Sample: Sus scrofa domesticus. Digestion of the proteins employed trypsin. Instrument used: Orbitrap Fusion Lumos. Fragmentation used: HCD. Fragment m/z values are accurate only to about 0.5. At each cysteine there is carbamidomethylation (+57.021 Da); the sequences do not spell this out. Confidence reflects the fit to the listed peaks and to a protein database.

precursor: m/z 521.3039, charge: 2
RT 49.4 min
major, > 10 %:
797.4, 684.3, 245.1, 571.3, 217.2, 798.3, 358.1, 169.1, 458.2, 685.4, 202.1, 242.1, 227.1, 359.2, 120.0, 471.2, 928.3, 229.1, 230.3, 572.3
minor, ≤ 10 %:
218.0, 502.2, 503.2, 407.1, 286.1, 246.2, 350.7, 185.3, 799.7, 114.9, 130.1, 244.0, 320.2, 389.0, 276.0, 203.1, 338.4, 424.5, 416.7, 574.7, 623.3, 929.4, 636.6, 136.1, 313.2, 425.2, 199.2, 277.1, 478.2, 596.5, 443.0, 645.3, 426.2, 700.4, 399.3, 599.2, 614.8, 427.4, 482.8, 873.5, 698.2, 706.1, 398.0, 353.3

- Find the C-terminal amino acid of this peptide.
  The residue is arginine (R).

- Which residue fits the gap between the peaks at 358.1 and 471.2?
  A difference of 113.1 is observed; it matches leucine or isoleucine (L/I), residue mass 113.1.

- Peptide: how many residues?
  Peptide length = 9 residues.

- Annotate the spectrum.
  242.1,y2
458.2,y4
571.3,y5
286.1,y5^2
684.3,y6
797.4,y7
399.3,y7^2
245.1,b2
358.1,b3
471.2,b4
227.1,b2-18
217.2,a2
572.3,y5 M+1
798.3,y7 M+1

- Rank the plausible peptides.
  LMILITDGR[Label:13C(6)15N(4)]
P(correct): 99%

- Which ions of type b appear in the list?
  b2, b3 and b4.